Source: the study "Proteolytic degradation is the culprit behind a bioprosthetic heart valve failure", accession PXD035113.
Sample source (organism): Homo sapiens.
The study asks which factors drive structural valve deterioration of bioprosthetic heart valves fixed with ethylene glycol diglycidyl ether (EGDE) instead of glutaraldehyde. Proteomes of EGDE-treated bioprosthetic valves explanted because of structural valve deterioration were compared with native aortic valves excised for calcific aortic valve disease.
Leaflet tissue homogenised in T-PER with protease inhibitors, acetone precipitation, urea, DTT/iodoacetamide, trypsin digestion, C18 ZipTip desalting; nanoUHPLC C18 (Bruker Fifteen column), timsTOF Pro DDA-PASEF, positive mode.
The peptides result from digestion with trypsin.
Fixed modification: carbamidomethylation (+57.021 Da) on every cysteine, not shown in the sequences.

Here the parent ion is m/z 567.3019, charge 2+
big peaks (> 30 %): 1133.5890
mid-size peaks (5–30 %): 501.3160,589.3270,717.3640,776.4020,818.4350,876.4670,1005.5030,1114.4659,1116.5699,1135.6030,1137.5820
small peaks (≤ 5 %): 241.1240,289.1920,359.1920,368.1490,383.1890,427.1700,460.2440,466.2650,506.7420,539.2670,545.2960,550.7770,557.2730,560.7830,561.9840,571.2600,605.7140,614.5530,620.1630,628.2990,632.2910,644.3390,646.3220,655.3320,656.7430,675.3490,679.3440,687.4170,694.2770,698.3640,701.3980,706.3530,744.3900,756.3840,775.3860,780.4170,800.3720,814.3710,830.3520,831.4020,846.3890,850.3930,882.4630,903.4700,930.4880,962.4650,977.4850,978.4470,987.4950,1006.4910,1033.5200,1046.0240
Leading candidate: KETWTANVGK, 0.90
Precursor mass error: +1.4 ppm
Bond coverage: 8 of 9
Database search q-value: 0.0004
Protein: Prothrombin (F2, P00734)
Protein's organism: Homo sapiens
Precursor neutral mass: 1132.589 Da
Specificity: one end was not made by the enzyme
Residues the ladder does not order: V8-G9
Ion assignments: 359.19 b3 | 589.33 y6 | 628.30 b5-18 | 646.32 b5 | 717.36 b6 | 814.37 b7-17 | 831.40 b7 | 876.47 y8 | 987.50 b9 | 1005.50 y9